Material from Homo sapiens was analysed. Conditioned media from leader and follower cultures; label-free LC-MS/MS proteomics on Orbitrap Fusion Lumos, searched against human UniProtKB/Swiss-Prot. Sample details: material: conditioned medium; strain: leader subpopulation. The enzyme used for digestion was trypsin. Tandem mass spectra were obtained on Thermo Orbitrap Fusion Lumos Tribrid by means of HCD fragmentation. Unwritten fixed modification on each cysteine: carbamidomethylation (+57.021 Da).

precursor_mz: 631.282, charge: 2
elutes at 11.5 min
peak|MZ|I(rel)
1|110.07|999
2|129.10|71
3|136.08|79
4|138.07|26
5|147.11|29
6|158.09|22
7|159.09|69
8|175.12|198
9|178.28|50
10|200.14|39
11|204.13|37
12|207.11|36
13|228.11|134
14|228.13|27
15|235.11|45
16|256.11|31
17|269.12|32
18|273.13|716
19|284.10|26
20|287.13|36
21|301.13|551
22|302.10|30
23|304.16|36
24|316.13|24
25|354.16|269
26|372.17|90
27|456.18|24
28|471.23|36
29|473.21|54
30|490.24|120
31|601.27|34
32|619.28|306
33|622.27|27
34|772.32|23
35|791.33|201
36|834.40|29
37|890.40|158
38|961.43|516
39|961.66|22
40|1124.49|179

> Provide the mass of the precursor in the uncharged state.
Result 1260.549 Da; calc: (m/z − 1.00728) × 2.

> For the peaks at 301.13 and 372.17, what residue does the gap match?
The residue mass of alanine (A) is 71.04, which matches the gap of 71.04.

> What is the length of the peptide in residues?
10 residues.

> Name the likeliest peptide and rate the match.
- HYAVGDEWER | firm, 99%

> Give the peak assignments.
175.12 y1
304.16 y2
490.24 y3
619.28 y4
791.33 y6
890.40 y7
961.43 y8
1124.49 y9
301.13 b2
372.17 b3
471.23 b4
772.32 b7
158.09 y1-NH3
287.13 y2-NH3
473.21 y3-NH3
601.27 y4-H2O
354.16 b3-H2O
273.13 a2
622.27 p-H2O++
207.11 int. YA-CO
228.13 int. AVG
235.11 int. YA
302.10 int. GDE
316.13 int. EW
110.07 Imm-H
136.08 Imm-Y
159.09 Imm-W

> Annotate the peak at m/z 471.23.
m/z: 471.23 | Ion: b4 | Description: the first 4 residues (HYAV), charge 1+

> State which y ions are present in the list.
y1, y2, y3, y4, y6, y7, y8 and y9.